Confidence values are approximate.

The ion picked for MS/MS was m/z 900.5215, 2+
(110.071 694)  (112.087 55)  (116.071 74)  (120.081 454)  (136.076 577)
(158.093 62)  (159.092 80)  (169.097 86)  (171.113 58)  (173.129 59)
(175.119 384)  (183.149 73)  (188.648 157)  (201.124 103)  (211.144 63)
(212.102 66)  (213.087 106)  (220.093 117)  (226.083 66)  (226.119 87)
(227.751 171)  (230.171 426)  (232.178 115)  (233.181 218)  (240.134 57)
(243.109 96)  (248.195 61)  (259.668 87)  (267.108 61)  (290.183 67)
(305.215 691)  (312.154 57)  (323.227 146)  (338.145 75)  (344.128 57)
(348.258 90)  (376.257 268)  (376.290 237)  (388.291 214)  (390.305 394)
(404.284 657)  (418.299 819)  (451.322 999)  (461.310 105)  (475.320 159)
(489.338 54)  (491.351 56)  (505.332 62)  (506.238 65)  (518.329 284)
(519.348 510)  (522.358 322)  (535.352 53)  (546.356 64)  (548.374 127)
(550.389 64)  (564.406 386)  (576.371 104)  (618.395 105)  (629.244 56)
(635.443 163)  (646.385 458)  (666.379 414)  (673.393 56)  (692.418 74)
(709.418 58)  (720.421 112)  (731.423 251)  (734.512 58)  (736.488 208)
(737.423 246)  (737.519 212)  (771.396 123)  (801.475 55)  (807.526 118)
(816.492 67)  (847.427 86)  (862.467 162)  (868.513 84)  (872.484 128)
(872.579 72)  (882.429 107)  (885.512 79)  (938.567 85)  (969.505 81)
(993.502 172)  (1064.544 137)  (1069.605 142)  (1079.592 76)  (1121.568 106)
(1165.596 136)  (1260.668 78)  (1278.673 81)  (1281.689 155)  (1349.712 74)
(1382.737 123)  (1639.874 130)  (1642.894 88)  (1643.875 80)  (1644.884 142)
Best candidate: (+304.21)-ITPDMMATLAK(+304.21) - 99%
Elemental formula: C67[13C]14H140N14[15N]4O22S2
Calculated monoisotopic mass: 1799.0182 Da
Backbone bonds with an ion: 9 of 10
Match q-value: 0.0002
From protein: Nuclear factor related to kappa-B-binding protein (NFRKB, Q6P4R8)
Location: 972-982
Protein's organism: Homo sapiens
Precursor neutral mass: 1799.028 Da
What each peak is:
305.215 → cleaved tag
344.128 → internal-PDM
390.305 → a1+
418.299 → b1+
451.322 → y1+
491.351 → a2+
505.332 → y2-NH3+
519.348 → b2+
522.358 → y2+
635.443 → y3+
731.423 → b4+
736.488 → y4+
807.526 → y5+
862.467 → b5+
938.567 → y6+
993.502 → b6+
1064.544 → b7+
1069.605 → y7+
1165.596 → b8+
1260.668 → b9-H2O+
1278.673 → b9+
1281.689 → y9+
1349.712 → b10+
1382.737 → y10+

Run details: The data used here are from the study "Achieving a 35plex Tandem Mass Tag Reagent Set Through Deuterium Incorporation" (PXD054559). The sample originates from Homo sapiens. The sample: material: cells. enzyme=trypsin. MS2 fragmentation method: HCD.